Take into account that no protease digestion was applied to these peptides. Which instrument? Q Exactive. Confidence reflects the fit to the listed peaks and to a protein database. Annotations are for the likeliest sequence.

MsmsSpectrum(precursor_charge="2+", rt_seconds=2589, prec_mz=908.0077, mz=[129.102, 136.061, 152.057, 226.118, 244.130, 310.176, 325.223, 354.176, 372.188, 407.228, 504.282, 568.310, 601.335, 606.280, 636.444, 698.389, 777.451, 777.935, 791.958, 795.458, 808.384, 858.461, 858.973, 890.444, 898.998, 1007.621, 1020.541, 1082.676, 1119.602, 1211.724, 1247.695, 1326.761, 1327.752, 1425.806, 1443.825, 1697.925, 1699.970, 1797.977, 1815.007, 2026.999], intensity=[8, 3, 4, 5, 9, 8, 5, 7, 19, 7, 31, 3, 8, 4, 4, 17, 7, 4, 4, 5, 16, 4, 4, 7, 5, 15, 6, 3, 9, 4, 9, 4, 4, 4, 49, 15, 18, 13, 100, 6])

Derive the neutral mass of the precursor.
With 1.00728 as the proton mass, (m/z − 1.00728) × 2 = 1814.001 Da.

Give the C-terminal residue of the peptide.
V = valine.

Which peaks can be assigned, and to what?
1815.007 (precursor), 1443.825 (y13), 372.188 (b3), 1699.970 (y15), 808.384 (y7), 1697.925 (b15), 1007.621 (b9), 1247.695 (y11), 1119.602 (y10), 244.130 (b2), 354.176 (b3-18), 777.451 (b7-18), 1020.541 (y9), 795.458 (b7), 226.118 (b2-18), 325.223 (int PVK), 898.998 (precursor-18^2+), 636.444 (int PVKVLV), 1425.806 (y13-18), 791.958 (b14^2+), 777.935 (y14-17^2+), 568.310 (b5)

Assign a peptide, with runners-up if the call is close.
DKQPVKVLVGKNFEDV [99%]

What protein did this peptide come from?
Protein disulfide-isomerase (P4HB, P07237), residues 365 to 380.

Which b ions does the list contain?
b2, b3, b5, b7, b9, b14 and b15.